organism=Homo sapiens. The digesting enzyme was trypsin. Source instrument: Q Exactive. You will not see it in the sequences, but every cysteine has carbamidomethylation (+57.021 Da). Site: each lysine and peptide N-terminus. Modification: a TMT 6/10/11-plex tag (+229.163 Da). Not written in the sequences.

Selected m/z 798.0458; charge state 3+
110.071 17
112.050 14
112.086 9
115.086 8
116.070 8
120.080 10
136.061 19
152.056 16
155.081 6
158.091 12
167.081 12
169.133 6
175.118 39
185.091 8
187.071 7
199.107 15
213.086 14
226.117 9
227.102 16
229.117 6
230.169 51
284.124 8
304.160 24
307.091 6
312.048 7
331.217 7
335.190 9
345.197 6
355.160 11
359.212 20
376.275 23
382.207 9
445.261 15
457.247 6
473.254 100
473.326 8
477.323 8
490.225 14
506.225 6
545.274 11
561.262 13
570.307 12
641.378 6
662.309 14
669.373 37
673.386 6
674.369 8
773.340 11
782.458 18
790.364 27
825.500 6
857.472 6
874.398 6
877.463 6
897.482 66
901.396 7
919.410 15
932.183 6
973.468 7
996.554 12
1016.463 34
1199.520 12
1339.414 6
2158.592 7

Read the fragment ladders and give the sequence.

Neutral mass 2391.116 Da (precursor m/z 798.0458, 3+).

y ladder, read from the C-terminal end, beginning with water plus a proton (19.018):
y1 175.118: +156.100 = R
y2 304.160: +129.042 = E
y ion 490.225: +186.065 = a gap consistent with W, or A + D, or E + G
y ion 561.262: +71.037 = A
y ion 662.309: +101.047 = T
y ion 790.364: +128.055 = Q
y ion 919.410: +129.046 = E
y ion 1016.463: +97.053 = P
Last y -> MH+ (whole peptide): 1375.66 = a gap, left open

The b ions, taken from the N-terminus, build up from a proton (1.007):
b1 359.212: +358.205 = E with the terminal +229.16
b2 473.254: +114.042 = N
b3 570.307: +97.053 = P
b4 669.373: +99.066 = V
b5 782.458: +113.085 = L/I
b6 897.482: +115.024 = D
b7 996.554: +99.072 = V

Across the two ladders, b 996.554 to the complement of y 1016.463: 380.11 = a gap, left open

Reading, N- to C-terminus: ENPVLDV[380.11 Da]PEQTA[186.065 Da]ER (unresolved stretches are given as masses). Any L could be I.

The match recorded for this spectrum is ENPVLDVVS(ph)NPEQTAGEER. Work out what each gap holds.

VS(ph)N accounts for the 380.11 gap (calc. 380.110).
GE accounts for the 186.065 gap (calc. 186.064).
Total: 2391.116 Da calculated, 2391.116 Da from the precursor.

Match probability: 99%
Peak labels: 175.12 y1, 304.16 y2, 490.23 y4, 561.26 y5, 662.31 y6, 790.36 y7, 919.41 y8, 1016.46 y9, 359.21 b1, 473.25 b2, 570.31 b3, 669.37 b4, 782.46 b5, 897.48 b6, 996.55 b7, 158.09 y1-NH3, 773.34 y7-NH3, 901.40 y8-H2O, 1199.52 y11-H3PO4, 331.22 a1, 445.26 a2, 641.38 a4, 187.07 int GE, 199.11 int PE-CO, 227.10 int PE, 229.12 int LD, 355.16 int PEQ, 112.09 Imm-R-NH3, 230.17 whole tag